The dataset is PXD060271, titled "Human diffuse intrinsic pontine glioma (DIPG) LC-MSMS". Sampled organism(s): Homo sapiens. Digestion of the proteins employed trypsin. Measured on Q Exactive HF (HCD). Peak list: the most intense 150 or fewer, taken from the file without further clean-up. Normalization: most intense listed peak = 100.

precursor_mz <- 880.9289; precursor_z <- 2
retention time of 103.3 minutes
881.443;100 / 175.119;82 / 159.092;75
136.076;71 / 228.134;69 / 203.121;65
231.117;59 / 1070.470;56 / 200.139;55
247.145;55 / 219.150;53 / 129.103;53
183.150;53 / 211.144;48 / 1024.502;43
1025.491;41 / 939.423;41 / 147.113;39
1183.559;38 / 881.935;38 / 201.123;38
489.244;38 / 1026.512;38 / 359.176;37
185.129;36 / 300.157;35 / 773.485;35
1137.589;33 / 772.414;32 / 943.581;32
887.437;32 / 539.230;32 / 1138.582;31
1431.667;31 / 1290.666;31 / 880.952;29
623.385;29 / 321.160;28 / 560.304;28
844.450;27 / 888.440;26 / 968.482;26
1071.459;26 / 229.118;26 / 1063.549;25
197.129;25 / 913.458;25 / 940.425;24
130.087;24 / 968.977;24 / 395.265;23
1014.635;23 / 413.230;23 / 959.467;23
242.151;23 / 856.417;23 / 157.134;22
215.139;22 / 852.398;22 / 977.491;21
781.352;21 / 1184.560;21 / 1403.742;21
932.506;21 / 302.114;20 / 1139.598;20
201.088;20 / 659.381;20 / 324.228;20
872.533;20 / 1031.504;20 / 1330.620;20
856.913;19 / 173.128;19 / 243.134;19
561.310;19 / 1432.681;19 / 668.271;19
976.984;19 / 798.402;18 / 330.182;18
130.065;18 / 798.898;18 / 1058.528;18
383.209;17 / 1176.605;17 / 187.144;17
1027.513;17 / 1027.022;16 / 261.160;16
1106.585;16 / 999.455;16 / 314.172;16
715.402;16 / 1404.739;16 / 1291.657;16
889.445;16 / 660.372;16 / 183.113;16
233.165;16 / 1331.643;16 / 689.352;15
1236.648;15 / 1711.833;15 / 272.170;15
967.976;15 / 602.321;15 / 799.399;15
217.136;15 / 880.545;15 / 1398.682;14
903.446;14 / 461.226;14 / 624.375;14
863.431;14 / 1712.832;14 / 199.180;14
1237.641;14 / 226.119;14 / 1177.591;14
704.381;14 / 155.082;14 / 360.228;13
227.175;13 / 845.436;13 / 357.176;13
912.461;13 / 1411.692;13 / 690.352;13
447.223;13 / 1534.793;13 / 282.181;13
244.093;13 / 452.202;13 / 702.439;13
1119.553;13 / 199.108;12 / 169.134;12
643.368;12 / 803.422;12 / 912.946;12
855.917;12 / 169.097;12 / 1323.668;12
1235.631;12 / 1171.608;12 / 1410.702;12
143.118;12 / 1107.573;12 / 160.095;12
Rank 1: MVVTFLMSALESMC[Propionamide]K (confident)
PTMs: propionamide on C14 | Molecular formula: C76H129N17O22S4 | Calculated mass: 1759.8381 Da | Precursor mass error: +2.9 ppm | Bond coverage: 13 of 14 | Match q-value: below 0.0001 | Organism: Homo sapiens | Neutral mass: 1759.843 Da | Stretches of unproven order: M1-V2
Matched peaks: 129.103 (y_1-H2O) | 130.087 (y_1-NH3) | 147.113 (y_1) | 203.121 (a_2) | 231.117 (b_2) | 321.160 (y_2) | 330.182 (b_3) | 413.230 (b_4-H2O) | 452.202 (y_3) | 539.230 (y_4) | 668.271 (y_5) | 781.352 (y_6) | 852.398 (y_7) | 939.423 (y_8) | 940.425 (y_8 isotope) | 1070.470 (y_9) | 1183.559 (y_10) | 1184.560 (y_10 isotope) | 1330.620 (y_11) | 1431.667 (y_12) | 1432.681 (y_12 isotope)